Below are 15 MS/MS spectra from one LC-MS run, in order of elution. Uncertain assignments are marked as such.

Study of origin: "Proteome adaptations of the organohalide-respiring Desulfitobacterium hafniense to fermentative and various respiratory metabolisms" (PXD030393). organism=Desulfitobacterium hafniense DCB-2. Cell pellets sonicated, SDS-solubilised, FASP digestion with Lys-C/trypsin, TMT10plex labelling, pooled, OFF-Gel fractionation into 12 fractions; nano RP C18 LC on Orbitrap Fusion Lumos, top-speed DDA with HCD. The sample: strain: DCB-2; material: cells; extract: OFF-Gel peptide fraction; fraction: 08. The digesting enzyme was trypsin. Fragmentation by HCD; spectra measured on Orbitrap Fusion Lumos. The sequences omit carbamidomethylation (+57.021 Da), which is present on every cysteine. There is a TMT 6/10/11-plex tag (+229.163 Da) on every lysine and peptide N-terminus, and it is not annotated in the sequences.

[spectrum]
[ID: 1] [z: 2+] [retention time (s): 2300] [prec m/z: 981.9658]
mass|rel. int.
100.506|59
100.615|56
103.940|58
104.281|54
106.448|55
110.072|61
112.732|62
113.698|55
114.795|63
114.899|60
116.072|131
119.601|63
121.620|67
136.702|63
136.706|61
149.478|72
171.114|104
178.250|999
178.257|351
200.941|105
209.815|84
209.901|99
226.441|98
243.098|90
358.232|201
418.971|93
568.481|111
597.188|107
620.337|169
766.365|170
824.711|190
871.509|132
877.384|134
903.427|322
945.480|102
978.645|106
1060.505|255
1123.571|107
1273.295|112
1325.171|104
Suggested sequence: GAVM[Dioxidation]NPNDHPHGGGEGR (prob. 40%) or none of these (prob. 60%)
Fragment matches: y8 at 766.365, y9 at 903.427, b2 at 358.232, b4 at 620.337, b7 at 945.480, b8 at 1060.505, H immonium at 110.072

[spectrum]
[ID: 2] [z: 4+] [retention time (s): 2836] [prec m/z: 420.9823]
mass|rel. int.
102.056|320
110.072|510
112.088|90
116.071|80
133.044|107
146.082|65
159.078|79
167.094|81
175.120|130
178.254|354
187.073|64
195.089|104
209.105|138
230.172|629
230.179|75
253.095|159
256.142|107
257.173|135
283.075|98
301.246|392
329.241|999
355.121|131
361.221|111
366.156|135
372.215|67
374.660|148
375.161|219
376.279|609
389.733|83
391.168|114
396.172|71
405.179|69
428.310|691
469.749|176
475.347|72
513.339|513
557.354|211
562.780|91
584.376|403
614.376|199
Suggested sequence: VVQ[Deamidated]GECGHAHK (prob. 99%)
Formula: C66[13C]8H119N19[15N]2O21S; Precursor error: +10.8 ppm; From protein: 4Fe-4S ferredoxin (Dhaf_0249, B8G0P8); Residues whose order the peaks leave open: none
Fragment matches: y1 at 376.279, y2 at 513.339, y2^2 at 257.173, y3 at 584.376, y4^2 at 361.221, y5^2 at 389.733, y6^2 at 469.749, y8^2 at 562.780, b1 at 329.241, b2 at 428.310, b3 at 557.354, b4 at 614.376, a1 at 301.246, internal-Q[Deamidated]G-28 at 159.078, internal-GH-28 at 167.094, internal-Q[Deamidated]G at 187.073, internal-GH at 195.089, internal-HA at 209.105, internal-CGH at 355.121, E immonium at 102.056, H immonium at 110.072, C(cam) immonium at 133.044, intact tag at 230.172

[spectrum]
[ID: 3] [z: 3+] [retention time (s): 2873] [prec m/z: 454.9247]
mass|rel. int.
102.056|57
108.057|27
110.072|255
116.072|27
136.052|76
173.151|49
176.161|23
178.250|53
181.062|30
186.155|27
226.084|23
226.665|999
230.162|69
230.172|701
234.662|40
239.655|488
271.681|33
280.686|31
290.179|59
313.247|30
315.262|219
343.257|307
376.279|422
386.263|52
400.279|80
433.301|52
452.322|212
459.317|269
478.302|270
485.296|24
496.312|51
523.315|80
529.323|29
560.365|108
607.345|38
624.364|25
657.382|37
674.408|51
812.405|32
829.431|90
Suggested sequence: IH[Oxidation]ENTM[Oxidation]K (prob. 90%)
Formula: C52[13C]8H101N13[15N]2O18S; Precursor error: +10.5 ppm; From protein: Glycine betaine methyltransferase (mtgB, Q24SP7); Residues whose order the peaks leave open: E3-N4
Fragment matches: y1 at 376.279, y2 at 523.315, y3 at 624.364, b1 at 343.257, b2 at 496.312, y2-64 at 459.317, y3-64 at 560.365, y4-64 at 674.408, b2-18 at 478.302, b2-18^2 at 239.655, b3-18 at 607.345, a1 at 315.262, E immonium at 102.056, H immonium at 110.072, intact tag at 230.172

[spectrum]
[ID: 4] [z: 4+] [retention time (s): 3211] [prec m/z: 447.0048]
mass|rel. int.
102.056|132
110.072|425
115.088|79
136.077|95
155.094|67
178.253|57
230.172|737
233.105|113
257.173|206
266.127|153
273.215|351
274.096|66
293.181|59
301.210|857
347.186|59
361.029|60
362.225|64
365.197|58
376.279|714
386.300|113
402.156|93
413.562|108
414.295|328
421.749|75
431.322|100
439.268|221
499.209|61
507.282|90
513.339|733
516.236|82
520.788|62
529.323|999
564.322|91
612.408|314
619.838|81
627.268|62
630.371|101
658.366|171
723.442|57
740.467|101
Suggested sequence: ALDEP[Oxidation]HHQVHK (prob. 45%) or ALDEPH[Oxidation]HQVHK (prob. 30%) or none of these (prob. 25%)
Localization is not certain.
Fragment matches, assuming the first: y1 at 376.279, y2 at 513.339, y2^2 at 257.173, y3 at 612.408, y4 at 740.467, y5^2 at 439.268, y5^3 at 293.181, y7^2 at 564.322, b1 at 301.210, b2 at 414.295, b3 at 529.323, b4 at 658.366, y4-17 at 723.442, y4-17^2 at 362.225, y8-18^2 at 619.838, a1 at 273.215, a2 at 386.300, a4 at 630.371, internal-HQ at 266.127, internal-HQV at 365.197, internal-P[Oxidation]HHQ at 516.236, E immonium at 102.056, H immonium at 110.072, intact tag at 230.172

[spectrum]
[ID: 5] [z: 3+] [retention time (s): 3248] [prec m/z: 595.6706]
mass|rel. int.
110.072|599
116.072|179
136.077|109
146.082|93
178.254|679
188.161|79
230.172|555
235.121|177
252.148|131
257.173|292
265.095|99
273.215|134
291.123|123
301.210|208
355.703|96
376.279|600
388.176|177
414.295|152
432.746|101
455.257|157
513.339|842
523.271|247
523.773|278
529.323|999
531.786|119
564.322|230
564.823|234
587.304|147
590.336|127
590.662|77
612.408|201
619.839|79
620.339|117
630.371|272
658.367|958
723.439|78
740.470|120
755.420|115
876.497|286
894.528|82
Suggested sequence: ALDEPHH[Oxidation]QVHK (prob. 45%) or ALDEPH[Oxidation]HQVHK (prob. 30%) or none of these (prob. 25%)
Localization is not certain.
Fragment matches, assuming the first: y1 at 376.279, y2 at 513.339, y2^2 at 257.173, y3 at 612.408, y4 at 740.470, y7^2 at 564.322, b1 at 301.210, b2 at 414.295, b3 at 529.323, b4 at 658.367, b5 at 755.420, b7^2 at 523.271, b8^2 at 587.304, y4-17 at 723.439, y5-17 at 876.497, y8-18^2 at 619.839, a1 at 273.215, a4 at 630.371, internal-PH at 235.121, internal-HH[Oxidation] at 291.123, internal-PHH[Oxidation] at 388.176, H immonium at 110.072, intact tag at 230.172, b7^2+i at 523.773, y7^2+i at 564.823, y8-18^2+i at 620.339

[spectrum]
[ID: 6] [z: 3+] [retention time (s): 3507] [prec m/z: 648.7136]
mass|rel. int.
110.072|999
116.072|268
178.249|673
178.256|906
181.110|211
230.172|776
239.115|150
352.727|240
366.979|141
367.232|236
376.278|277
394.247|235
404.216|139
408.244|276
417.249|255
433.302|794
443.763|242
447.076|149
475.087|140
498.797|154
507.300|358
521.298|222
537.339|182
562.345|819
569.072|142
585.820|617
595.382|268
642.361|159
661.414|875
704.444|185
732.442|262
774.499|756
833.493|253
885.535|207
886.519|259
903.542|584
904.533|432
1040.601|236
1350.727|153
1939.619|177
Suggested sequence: HVLH[Oxidation]TAHELVEGK (prob. 20%) or H[Oxidation]VLHTAHELVEGK (prob. 20%) or none of these (prob. 60%)
Localization is not certain.
Fragment matches, assuming the first: y1 at 376.278, y2 at 433.302, y3 at 562.345, y4 at 661.414, y5 at 774.499, y6 at 903.542, y7 at 1040.601, b1 at 367.232, b4 at 732.442, b5 at 833.493, b5^2 at 417.249, b6 at 904.533, b7^2 at 521.298, b8^2 at 585.820, b9^2 at 642.361, y6-18 at 885.535, b5-18^2 at 408.244, b6-18 at 886.519, b6-18^2 at 443.763, a4 at 704.444, H immonium at 110.072, intact tag at 230.172

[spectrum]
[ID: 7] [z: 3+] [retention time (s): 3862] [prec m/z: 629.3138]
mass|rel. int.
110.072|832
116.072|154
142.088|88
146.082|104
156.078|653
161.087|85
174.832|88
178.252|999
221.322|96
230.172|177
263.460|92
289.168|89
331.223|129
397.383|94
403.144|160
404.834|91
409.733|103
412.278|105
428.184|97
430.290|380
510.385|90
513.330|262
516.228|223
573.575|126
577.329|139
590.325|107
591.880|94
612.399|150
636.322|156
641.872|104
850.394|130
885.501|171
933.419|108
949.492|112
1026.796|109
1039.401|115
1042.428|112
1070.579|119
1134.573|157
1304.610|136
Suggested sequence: TVM[Oxidation]VTGDQGHVLSCH (prob. 99%)
Formula: C75[13C]4H129N22[15N]O26S2; Precursor error: +9.0 ppm; From protein: Transcriptional regulator, CdaR (Dhaf_0484, B8FU02); Residues whose order the peaks leave open: V4-D7, Q8-G9, S13-C14
Fragment matches: y1 at 156.078, y3 at 403.144, y4 at 516.228, b1 at 331.223, b2 at 430.290, b3 at 577.329, b7 at 949.492, b9 at 1134.573, b10^2 at 636.322, b2-18 at 412.278, b3-64 at 513.330, b4-64 at 612.399, b7-64 at 885.501, b9-64 at 1070.579, H immonium at 110.072, intact tag at 230.172

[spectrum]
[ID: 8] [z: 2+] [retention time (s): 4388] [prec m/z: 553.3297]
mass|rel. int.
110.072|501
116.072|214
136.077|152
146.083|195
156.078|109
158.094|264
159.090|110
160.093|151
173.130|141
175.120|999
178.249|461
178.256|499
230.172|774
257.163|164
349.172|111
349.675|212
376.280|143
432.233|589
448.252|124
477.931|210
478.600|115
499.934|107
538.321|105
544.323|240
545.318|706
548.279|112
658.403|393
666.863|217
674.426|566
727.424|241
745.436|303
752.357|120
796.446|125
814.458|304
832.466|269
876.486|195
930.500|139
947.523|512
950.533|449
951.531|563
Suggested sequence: SDLISSVR (prob. 99%)
Formula: C44[13C]4H85N12[15N]O16; Precursor error: +9.6 ppm; From protein: DUF1156 domain-containing protein (Dhaf_0638, B8FV57); Residues whose order the peaks leave open: S1-D2
Fragment matches: y1 at 175.120, y4 at 448.252, y6 at 674.426, b2 at 432.233, b3 at 545.318, b4 at 658.403, b5 at 745.436, b6 at 832.466, y1-17 at 158.094, y2-17 at 257.163, b5-18 at 727.424, b6-18 at 814.458, parent-18^2 at 544.323, intact tag at 230.172

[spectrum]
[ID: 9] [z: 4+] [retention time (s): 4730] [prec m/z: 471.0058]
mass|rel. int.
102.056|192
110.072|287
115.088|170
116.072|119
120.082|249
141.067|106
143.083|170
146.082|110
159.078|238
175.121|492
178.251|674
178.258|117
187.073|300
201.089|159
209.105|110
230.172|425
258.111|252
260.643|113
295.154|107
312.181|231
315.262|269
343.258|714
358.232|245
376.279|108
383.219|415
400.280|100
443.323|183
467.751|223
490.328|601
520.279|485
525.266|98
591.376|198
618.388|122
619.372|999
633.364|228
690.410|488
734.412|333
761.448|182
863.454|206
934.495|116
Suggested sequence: LFQ[Deamidated]AAADAETLHAHR (prob. 98%)
Formula: C80[13C]4H130N23[15N]O25; Precursor error: +10.5 ppm; From protein: Rubrerythrin (Dhaf_2295, B8FT92); Residues whose order the peaks leave open: none
Fragment matches: y1 at 175.121, y2 at 312.181, y3 at 383.219, y4 at 520.279, y4^2 at 260.643, y5 at 633.364, y6 at 734.412, y7 at 863.454, y8 at 934.495, y8^2 at 467.751, y9^2 at 525.266, b1 at 343.258, b2 at 490.328, b3 at 619.372, b4 at 690.410, b5 at 761.448, y2-17 at 295.154, a1 at 315.262, a3 at 591.376, internal-AA-28 at 115.088, internal-AA at 143.083, internal-AD-28 at 159.078, internal-AD at 187.073, internal-Q[Deamidated]A at 201.089, internal-HA at 209.105, internal-AAD at 258.111, E immonium at 102.056, H immonium at 110.072, F immonium at 120.082, intact tag at 230.172

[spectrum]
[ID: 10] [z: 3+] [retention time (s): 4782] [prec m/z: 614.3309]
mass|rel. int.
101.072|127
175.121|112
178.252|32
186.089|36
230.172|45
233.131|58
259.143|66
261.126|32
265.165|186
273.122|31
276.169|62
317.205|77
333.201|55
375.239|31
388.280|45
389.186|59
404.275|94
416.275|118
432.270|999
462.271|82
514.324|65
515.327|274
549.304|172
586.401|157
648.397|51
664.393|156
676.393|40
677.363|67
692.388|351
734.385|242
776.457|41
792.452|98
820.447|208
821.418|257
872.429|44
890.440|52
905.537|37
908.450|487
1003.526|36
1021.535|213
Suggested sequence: SVP[Oxidation]YQLSSGQSSVTR (prob. 70%) or none of these (prob. 30%)
Fragment matches: y1 at 175.121, y2 at 276.169, y3 at 375.239, y4 at 462.271, y5 at 549.304, y6 at 677.363, y7 at 734.385, y8 at 821.418, y9 at 908.450, y10 at 1021.535, b1 at 317.205, b2 at 416.275, b4 at 692.388, b5 at 820.447, y2-17 at 259.143, y9-18 at 890.440, a2 at 388.280, a4 at 664.393, a5 at 792.452, internal-GQ at 186.089, internal-SGQ at 273.122, Q immonium at 101.072, intact tag at 230.172

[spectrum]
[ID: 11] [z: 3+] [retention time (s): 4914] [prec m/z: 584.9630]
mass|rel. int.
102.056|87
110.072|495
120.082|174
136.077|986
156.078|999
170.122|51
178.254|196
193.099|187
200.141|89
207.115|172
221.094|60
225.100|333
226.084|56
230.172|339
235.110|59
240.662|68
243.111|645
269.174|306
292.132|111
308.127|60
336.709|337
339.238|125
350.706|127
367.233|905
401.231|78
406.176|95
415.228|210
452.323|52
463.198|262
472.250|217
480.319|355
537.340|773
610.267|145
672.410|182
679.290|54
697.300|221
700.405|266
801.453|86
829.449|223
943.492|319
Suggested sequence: HLGYENISFGYSH (prob. 99%)
Formula: C78[13C]4H114N19[15N]O23; Precursor error: +11.5 ppm; From protein: Methyltransferase FkbM family (Dhaf_4179, B8FTU5); Residues whose order the peaks leave open: none
Fragment matches: y1 at 156.078, y2 at 243.111, y3 at 406.176, y4 at 463.198, y5 at 610.267, y6 at 697.300, b1 at 367.233, b2 at 480.319, b2^2 at 240.662, b3 at 537.340, b3^2 at 269.174, b4 at 700.405, b4^2 at 350.706, b5 at 829.449, b5^2 at 415.228, b6 at 943.492, b6^2 at 472.250, y2-18 at 225.100, y6-18 at 679.290, a1 at 339.238, a2 at 452.323, a4 at 672.410, a5 at 801.453, internal-GY-28 at 193.099, internal-SF-28 at 207.115, internal-GY at 221.094, internal-SF at 235.110, internal-SFG at 292.132, internal-GYS at 308.127, E immonium at 102.056, H immonium at 110.072, F immonium at 120.082, Y immonium at 136.077, intact tag at 230.172

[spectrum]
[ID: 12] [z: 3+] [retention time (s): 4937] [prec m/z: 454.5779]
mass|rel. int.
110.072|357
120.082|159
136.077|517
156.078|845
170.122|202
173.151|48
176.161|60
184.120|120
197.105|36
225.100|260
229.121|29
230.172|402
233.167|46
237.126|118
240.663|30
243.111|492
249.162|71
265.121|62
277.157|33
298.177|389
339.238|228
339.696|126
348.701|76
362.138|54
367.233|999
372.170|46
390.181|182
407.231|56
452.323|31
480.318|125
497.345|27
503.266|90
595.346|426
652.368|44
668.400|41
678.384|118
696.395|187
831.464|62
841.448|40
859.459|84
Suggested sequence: HLDTYLFSH (prob. 99%)
Formula: C61[13C]4H93N14[15N]O17; Precursor error: +10.3 ppm; From protein: pPIWI-RE three-gene island domain-containing protein (Dhaf_0646, B8FVS5); Residues whose order the peaks leave open: none
Fragment matches: y1 at 156.078, y2 at 243.111, y3 at 390.181, y4 at 503.266, b1 at 367.233, b1^2 at 184.120, b2 at 480.318, b2^2 at 240.663, b3 at 595.346, b3^2 at 298.177, b4 at 696.395, b4^2 at 348.701, b5 at 859.459, y2-18 at 225.100, y3-18 at 372.170, b4-18 at 678.384, b4-18^2 at 339.696, b5-18 at 841.448, a1 at 339.238, a2 at 452.323, a4 at 668.400, a5 at 831.464, internal-LD at 229.121, internal-TY-28 at 237.126, internal-YL-28 at 249.162, internal-TY at 265.121, internal-YL at 277.157, H immonium at 110.072, F immonium at 120.082, Y immonium at 136.077, intact tag at 230.172

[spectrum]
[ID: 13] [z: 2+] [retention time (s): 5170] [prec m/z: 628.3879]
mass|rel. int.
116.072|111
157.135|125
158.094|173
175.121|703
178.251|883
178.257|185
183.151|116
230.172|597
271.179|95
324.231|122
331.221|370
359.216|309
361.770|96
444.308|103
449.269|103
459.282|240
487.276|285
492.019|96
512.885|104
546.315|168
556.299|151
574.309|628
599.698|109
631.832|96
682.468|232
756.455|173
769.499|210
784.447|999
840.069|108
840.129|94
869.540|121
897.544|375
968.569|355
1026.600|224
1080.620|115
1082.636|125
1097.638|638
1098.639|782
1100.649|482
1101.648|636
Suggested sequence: EQSPLLALR (prob. 99%)
Formula: C53[13C]4H99N14[15N]O16; Precursor error: +9.0 ppm; From protein: DNA mismatch repair protein MutL (mutL, B8FWE6); Residues whose order the peaks leave open: P4-L5, L6-A7
Fragment matches: y1 at 175.121, y6 at 682.468, y7 at 769.499, b1 at 359.216, b2 at 487.276, b3 at 574.309, b5 at 784.447, b7 at 968.569, y1-17 at 158.094, y2-17 at 271.179, b3-18 at 556.299, a1 at 331.221, a2 at 459.282, a3 at 546.315, a5 at 756.455, internal-PLL at 324.231, intact tag at 230.172

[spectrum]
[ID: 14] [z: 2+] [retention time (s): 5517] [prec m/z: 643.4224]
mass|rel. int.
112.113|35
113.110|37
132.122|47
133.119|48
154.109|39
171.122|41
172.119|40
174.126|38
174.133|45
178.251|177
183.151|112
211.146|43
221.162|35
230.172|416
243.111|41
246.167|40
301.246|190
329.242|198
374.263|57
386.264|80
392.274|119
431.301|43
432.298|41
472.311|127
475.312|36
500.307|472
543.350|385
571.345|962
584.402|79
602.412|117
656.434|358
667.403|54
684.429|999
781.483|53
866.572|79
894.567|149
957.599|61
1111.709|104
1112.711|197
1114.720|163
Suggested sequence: VGNALP[Oxidation]IK (prob. 50%) or none of these (prob. 50%)
Fragment matches: y3 at 602.412, y7 at 957.599, b1 at 329.242, b2 at 386.264, b3 at 500.307, b4 at 571.345, b5 at 684.429, y3-18 at 584.402, b5-17 at 667.403, a1 at 301.246, a3 at 472.311, a4 at 543.350, a5 at 656.434, internal-GNA at 243.111, intact tag at 230.172

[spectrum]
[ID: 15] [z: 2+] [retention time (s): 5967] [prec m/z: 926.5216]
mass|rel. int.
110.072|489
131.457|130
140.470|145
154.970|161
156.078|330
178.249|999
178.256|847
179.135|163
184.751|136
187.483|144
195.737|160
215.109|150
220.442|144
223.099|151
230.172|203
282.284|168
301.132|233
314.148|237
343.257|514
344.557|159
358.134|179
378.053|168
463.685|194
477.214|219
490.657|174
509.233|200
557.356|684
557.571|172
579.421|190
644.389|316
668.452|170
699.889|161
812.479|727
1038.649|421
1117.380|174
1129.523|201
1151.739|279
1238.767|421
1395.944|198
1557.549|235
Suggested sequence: LVDSPAIILSHYGTH (prob. 99%)
Formula: C82[13C]4H135N20[15N]O24; Precursor error: +10.4 ppm; From protein: Chaperone protein HtpG (htpG, Q24VT7); Residues whose order the peaks leave open: V2-D3, P5-A6, G13-T14
Fragment matches: y1 at 156.078, y3 at 314.148, y4 at 477.214, b1 at 343.257, b3 at 557.356, b4 at 644.389, b6 at 812.479, b8 at 1038.649, b9 at 1151.739, b10 at 1238.767, internal-HY at 301.132, H immonium at 110.072, intact tag at 230.172